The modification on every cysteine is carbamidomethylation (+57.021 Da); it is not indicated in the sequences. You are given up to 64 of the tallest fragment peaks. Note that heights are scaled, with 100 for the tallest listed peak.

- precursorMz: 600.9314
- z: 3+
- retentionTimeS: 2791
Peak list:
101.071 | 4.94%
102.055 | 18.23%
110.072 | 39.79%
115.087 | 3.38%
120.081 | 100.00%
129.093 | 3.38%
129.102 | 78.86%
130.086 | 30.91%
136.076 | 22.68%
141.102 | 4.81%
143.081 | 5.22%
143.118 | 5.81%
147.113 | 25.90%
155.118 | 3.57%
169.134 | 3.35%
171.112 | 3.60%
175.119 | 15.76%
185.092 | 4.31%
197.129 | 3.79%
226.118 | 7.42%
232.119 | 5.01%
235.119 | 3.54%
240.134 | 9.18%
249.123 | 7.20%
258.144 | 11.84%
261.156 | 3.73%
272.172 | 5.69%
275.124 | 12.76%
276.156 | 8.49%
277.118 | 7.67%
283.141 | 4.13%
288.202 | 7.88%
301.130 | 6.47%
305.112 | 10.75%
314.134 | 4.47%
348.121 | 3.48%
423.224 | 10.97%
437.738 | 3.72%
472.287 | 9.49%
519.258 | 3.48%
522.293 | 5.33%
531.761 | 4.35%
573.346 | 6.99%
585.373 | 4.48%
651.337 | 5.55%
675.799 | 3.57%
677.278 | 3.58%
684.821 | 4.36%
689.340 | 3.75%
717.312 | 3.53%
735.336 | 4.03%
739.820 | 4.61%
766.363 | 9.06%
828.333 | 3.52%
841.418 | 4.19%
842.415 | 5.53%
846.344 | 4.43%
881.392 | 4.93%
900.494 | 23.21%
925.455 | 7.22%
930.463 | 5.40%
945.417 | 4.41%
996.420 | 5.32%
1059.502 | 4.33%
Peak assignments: 147.113 (y1 +K) | 276.156 (y2 +E) | 423.224 (y3 +F) | 522.293 (y4 +V) | 651.337 (y5 +E) | 766.363 (y6 +D) | 881.392 (y7 +D) | 996.420 (y8 +D) | 305.112 (b2 +(+27.99)-EF) | 677.278 (b5 +EKD) | 129.102 (y1-H2O) | 130.086 (y1-NH3) | 258.144 (y2-H2O) | 277.118 (a2) | 102.055 (immonium E) | 120.081 (immonium F)
Peptide candidates:
- (+27.99)-EFEKDKDDDEVFEK (80%)
Measured neutral mass: 1799.772 Da

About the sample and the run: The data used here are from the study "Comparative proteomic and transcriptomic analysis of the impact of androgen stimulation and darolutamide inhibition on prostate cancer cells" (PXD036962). Taxon: Homo sapiens. The sample: strain: VCaP; material: prostate cancer cell line. enzyme=trypsin. Precursors were fragmented using HCD; instrument: Q Exactive Plus.